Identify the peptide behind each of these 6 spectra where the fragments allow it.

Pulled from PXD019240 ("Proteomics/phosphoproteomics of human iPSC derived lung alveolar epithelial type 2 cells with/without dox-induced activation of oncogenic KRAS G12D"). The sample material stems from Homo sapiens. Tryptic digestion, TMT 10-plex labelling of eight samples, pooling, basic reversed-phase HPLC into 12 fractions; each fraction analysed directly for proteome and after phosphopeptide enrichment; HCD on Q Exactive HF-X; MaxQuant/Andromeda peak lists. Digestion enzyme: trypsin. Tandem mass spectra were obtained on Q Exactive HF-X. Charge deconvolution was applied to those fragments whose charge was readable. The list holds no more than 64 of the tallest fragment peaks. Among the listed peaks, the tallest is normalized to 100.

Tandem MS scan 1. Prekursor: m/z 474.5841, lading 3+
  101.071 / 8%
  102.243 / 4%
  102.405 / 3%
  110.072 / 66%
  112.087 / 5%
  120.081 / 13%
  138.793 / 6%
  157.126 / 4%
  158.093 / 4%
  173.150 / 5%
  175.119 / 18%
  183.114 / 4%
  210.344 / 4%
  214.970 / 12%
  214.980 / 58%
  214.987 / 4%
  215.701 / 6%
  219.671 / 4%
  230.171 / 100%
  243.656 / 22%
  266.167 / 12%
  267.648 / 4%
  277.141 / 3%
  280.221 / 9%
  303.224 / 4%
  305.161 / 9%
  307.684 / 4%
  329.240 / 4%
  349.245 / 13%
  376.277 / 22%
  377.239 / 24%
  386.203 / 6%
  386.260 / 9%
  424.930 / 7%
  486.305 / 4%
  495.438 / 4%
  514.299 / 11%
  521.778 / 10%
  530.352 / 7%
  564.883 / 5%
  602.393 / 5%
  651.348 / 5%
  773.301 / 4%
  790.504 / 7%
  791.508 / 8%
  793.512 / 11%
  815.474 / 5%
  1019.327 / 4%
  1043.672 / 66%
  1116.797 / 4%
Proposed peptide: [TMT6plex]-FHQEVETFR 45%
Peak annotations: 230.171 = whole tag | 110.072 = Imm-H | 377.239 = b1 | 175.119 = y1 | 120.081 = Imm-F | 349.245 = a1 | 514.299 = b2 | 305.161 = y2-NH3 | 101.071 = Imm-Q | 386.203 = b4^2 | 112.087 = Imm-R-NH3 | 651.348 = y5 | 486.305 = a2 | 158.093 = y1-NH3

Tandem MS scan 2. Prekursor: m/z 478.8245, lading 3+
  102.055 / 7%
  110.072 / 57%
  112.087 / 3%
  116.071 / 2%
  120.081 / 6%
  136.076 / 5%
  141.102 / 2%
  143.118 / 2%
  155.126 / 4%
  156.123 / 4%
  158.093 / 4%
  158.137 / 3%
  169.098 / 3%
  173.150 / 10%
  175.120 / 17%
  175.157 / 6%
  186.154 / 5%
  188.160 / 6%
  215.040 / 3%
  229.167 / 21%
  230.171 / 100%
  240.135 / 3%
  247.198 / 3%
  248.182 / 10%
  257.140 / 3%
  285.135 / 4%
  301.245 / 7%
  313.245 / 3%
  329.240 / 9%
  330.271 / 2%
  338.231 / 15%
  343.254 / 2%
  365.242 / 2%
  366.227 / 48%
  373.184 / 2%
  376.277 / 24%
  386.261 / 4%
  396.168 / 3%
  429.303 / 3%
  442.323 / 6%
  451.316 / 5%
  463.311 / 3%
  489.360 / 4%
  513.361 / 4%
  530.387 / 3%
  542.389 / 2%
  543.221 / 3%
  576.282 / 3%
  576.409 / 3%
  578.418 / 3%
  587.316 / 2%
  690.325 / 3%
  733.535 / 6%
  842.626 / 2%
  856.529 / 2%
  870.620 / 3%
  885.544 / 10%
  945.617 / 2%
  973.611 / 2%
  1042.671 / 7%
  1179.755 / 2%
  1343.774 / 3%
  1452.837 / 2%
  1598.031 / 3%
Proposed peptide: unknown

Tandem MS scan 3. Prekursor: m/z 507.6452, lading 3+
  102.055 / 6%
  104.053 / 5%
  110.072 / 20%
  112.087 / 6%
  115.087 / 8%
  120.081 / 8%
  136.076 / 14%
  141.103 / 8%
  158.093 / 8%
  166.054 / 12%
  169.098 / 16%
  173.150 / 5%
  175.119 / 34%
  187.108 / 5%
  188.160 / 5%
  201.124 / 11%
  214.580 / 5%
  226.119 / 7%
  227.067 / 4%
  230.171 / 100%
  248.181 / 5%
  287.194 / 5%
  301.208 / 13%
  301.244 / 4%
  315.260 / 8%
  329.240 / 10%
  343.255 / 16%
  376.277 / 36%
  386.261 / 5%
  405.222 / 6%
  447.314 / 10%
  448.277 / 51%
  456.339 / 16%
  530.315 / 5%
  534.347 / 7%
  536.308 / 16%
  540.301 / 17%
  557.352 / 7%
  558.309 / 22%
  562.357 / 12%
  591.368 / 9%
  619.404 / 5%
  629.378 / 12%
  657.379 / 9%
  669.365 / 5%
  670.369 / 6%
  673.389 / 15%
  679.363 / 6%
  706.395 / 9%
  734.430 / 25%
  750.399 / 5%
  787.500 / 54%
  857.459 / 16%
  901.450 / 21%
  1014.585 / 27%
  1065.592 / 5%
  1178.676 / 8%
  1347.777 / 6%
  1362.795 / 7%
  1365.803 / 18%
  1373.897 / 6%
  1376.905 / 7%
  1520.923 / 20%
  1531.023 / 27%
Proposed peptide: [TMT6plex]-LLYDSPK[TMT6plex]AR 80%
Peak annotations: 230.171 = whole tag | 787.500 = y5 | 175.119 = y1 | 734.430 = b4 | 1520.923 = prec | 343.255 = b1 | 456.339 = b2 | 136.076 = Imm-Y | 657.379 = int DSPK[TMT6plex] | 1178.676 = y8 | 315.260 = a1 | 158.093 = y1-NH3 | 112.087 = Imm-R-NH3 | 619.404 = b3 | 1065.592 = y7

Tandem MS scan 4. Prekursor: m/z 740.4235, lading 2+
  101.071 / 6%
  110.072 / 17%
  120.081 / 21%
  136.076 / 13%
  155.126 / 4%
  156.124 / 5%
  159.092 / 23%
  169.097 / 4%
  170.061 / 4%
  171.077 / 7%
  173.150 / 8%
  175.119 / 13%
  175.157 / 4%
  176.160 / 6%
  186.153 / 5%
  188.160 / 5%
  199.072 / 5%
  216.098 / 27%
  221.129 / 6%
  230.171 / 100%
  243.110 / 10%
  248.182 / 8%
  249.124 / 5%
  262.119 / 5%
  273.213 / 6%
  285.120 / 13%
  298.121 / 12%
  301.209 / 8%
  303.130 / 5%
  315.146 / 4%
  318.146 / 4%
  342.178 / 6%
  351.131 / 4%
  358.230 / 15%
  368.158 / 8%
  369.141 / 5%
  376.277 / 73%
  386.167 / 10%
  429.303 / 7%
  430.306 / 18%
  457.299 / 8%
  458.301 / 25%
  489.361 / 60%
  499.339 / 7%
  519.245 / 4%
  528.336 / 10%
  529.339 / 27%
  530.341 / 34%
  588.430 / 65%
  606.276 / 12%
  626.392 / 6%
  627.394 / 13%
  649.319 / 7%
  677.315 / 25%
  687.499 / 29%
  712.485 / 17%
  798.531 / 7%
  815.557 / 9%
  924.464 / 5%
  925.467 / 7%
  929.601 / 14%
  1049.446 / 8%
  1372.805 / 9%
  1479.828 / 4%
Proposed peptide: no confident match

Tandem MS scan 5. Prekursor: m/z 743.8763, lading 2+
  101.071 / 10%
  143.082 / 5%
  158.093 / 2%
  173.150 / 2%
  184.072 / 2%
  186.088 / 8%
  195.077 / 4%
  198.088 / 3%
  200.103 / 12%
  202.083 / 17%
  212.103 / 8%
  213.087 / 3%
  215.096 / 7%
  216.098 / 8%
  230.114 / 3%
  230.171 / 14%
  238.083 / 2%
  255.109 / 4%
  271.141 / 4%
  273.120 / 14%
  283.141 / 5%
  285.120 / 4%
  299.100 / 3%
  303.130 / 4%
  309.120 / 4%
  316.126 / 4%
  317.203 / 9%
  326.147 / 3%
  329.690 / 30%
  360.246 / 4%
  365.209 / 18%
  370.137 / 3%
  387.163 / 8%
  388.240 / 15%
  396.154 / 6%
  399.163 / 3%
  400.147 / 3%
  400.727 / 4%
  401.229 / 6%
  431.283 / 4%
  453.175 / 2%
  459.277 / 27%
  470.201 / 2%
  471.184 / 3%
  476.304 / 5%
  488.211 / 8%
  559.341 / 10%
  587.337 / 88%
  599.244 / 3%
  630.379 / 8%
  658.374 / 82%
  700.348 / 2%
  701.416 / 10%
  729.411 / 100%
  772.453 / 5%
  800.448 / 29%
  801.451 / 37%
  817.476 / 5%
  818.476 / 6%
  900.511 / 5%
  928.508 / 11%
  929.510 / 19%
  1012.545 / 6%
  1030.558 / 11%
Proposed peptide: no peptide assigned

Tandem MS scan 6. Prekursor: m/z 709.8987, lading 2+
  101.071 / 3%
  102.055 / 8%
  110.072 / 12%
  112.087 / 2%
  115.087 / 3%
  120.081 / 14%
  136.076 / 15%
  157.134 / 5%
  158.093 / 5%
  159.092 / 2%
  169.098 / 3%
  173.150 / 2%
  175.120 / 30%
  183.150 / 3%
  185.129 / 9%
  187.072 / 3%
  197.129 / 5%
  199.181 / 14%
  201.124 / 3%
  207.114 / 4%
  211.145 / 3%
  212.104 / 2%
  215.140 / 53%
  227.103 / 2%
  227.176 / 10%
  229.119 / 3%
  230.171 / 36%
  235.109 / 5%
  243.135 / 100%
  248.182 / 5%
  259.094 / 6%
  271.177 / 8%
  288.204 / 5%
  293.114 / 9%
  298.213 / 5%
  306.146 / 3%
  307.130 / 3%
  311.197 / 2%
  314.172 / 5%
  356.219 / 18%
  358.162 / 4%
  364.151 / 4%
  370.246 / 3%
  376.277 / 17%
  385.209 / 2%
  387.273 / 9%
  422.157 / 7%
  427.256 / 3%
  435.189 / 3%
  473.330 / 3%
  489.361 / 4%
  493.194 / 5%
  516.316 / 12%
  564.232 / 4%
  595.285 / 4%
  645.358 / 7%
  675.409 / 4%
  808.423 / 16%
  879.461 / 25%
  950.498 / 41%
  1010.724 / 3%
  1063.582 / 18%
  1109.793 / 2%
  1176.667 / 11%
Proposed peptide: no reliable match